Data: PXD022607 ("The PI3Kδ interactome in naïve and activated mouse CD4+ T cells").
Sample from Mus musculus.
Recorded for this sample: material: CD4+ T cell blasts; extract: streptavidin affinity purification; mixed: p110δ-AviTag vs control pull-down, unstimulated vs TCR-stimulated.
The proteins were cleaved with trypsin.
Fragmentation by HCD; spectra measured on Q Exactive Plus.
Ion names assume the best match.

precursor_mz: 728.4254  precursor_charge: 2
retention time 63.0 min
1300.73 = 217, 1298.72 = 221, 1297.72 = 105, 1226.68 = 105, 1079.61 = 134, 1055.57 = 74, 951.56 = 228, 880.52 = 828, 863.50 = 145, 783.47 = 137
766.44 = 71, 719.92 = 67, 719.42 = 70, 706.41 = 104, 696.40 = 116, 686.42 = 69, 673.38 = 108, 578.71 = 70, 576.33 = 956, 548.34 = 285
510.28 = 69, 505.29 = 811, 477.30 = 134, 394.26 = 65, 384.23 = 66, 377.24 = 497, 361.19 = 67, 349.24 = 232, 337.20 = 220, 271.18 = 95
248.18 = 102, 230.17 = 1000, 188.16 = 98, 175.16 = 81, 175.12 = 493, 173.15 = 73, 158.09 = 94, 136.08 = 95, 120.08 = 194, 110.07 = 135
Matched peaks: 175.12 [y(1) +R], 686.42 [y(6)], 783.47 [y(7) +P], 880.52 [y(8) +P], 951.56 [y(9) +A], 1079.61 [y(10) +Q], 377.24 [b(1) +(+229.16)-F], 505.29 [b(2) +Q], 576.33 [b(3) +A], 673.38 [b(4) +P], 1055.57 [b(8)], 158.09 [y(1)-17], 271.18 [y(2)-17], 766.44 [y(7)-17], 863.50 [y(8)-17], 349.24 [a(1)], 477.30 [a(2)], 548.34 [a(3)], 719.42 [prec-18^2], 719.92 [prec-17^2], 120.08 [immonium F], 230.17 [intact tag]
Possible peptides:
- (+229.16)-FQAPPPSTLLR	0.99
Theoretical neutral mass: 1454.8448 Da
Precursor mass error: -5.9 ppm
Explained intensity: 77%
Cleavages seen: 7 of 10
Taxon: Mus musculus
Observed mass: 1454.836 Da
Order not fixed by the main ion series: P6-T8